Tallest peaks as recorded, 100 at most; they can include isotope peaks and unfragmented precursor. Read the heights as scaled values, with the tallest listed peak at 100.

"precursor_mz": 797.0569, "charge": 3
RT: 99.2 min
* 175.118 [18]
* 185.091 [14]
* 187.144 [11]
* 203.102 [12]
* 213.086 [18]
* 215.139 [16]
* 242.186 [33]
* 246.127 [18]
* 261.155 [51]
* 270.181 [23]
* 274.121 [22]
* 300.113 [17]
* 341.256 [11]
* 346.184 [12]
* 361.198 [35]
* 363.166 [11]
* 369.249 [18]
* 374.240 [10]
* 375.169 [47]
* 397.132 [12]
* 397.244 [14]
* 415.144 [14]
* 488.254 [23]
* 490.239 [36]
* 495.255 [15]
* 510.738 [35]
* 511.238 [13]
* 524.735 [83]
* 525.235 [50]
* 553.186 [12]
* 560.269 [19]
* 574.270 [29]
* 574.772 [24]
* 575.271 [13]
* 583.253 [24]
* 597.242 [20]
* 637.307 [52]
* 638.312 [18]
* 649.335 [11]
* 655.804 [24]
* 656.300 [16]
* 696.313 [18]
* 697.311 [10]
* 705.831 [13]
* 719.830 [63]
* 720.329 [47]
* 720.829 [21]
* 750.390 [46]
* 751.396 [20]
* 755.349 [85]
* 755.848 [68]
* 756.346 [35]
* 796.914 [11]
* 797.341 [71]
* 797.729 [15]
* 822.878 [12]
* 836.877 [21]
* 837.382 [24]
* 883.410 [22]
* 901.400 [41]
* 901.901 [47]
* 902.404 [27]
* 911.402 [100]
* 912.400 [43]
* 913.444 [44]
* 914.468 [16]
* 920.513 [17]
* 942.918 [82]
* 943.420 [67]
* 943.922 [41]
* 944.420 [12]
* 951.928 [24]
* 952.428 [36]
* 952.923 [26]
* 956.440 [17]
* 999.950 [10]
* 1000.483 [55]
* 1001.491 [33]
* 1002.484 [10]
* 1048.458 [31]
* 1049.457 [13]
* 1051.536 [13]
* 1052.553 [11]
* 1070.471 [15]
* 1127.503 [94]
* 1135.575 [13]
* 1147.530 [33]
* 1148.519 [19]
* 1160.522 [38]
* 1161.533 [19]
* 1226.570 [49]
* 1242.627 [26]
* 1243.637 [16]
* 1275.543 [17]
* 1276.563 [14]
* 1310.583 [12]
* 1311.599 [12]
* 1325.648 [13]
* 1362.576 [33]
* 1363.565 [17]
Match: C[+39.9949]RAPEVSQHVYQAYETILKN
Estimated confidence: 75%
Next best: another sequence or form 25%
Measured neutral mass: 2388.149 Da
Matched peaks: 261.155 -> y2, 300.113 -> b2, 363.166 -> internal YQA, 374.240 -> y3, 524.735 -> b9^2, 525.235 -> b9^2 iso1, 574.270 -> b10^2, 574.772 -> b10^2 iso1, 575.271 -> b10^2 iso2, 597.242 -> b5, 655.804 -> b11^2, 656.300 -> b11^2 iso1, 696.313 -> b6, 697.311 -> b6 iso1, 719.830 -> b12^2, 720.329 -> b12^2 iso1, 720.829 -> b12^2 iso2, 755.349 -> b13^2, 755.848 -> b13^2 iso1, 756.346 -> b13^2 iso2, 836.877 -> b14^2, 837.382 -> b14^2 iso1, 883.410 -> a8, 901.400 -> b15^2, 901.901 -> b15^2 iso1, 902.404 -> b15^2 iso2, 911.402 -> b8, 912.400 -> b8 iso1, 942.918 -> b16-H2O^2, 943.420 -> b16-H2O^2 iso1, 943.922 -> b16-H2O^2 iso2, 944.420 -> b16-H2O^2 iso3, 951.928 -> b16^2, 952.428 -> b16^2 iso1, 952.923 -> b16^2 iso2, 999.950 -> b17-NH3^2, 1048.458 -> b9, 1049.457 -> b9 iso1, 1147.530 -> b10, 1242.627 -> y10, 1243.637 -> y10 iso1, 1310.583 -> b11

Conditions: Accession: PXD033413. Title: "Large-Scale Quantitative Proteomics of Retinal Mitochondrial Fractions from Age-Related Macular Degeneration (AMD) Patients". Material from Homo sapiens was analysed. Sample details: material: retinal pigment epithelium, organelle-enriched fraction; clinical group: no AMD (Minnesota Grading System stage 1). Enzyme: trypsin. Which instrument? Orbitrap Fusion Lumos.